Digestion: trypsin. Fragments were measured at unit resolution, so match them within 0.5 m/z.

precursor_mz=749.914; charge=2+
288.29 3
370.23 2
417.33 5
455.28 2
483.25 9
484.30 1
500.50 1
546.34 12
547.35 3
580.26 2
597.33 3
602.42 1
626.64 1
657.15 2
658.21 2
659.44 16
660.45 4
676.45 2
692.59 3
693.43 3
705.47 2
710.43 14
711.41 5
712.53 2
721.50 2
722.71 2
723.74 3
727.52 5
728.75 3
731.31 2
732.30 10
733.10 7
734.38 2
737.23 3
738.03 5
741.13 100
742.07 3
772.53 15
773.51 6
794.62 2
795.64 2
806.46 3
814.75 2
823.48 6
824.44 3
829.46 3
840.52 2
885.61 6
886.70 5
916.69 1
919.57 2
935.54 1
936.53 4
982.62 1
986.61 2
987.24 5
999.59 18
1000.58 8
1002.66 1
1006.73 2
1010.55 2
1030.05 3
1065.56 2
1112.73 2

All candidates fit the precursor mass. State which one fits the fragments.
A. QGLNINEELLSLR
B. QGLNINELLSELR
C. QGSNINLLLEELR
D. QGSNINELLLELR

Answer: C
b and y ions with a match: 2 for A, 3 for B, 12 for C and 7 for D.

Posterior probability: 0.99
Matched peaks: 741.13: parent-18^2+, 999.59: y8, 659.44: y5, 772.53: y6, 710.43: b7-17, 546.34: y4, 483.25: b5-17, 1000.58: y8 M+1, 885.61: y7, 823.48: b8-17, 773.51: y6 M+1, 727.52: b7, 711.41: b7-17 M+1, 417.33: y3, 660.45: y5 M+1, 936.53: b9-17, 597.33: b6-17, 547.35: y4 M+1, 824.44: b8-17 M+1, 288.29: y2, 1112.73: y9, 370.23: b4-17, 840.52: b8, 484.30: b5-17 M+1